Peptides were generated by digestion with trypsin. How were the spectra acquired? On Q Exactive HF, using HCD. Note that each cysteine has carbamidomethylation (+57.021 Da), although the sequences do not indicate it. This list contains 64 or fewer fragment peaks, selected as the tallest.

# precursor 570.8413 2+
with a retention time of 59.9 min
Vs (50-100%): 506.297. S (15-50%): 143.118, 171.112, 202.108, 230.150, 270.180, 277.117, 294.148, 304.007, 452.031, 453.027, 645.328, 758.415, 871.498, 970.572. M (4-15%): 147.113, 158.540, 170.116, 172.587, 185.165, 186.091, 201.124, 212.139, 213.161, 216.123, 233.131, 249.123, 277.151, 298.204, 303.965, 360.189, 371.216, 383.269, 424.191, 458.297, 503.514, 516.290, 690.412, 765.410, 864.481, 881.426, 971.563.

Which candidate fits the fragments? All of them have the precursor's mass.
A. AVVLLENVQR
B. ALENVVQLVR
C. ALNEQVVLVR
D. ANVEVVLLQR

A
Match counts for b and y ions: 8 for A, 0 for B, 0 for C and 1 for D.

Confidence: 99%
Peaks accounted for: a2 143.118, b2 171.112, b3 270.180, b4 383.269, y4 516.290, y5 645.328, y6 758.415, y7 871.498, y8 970.572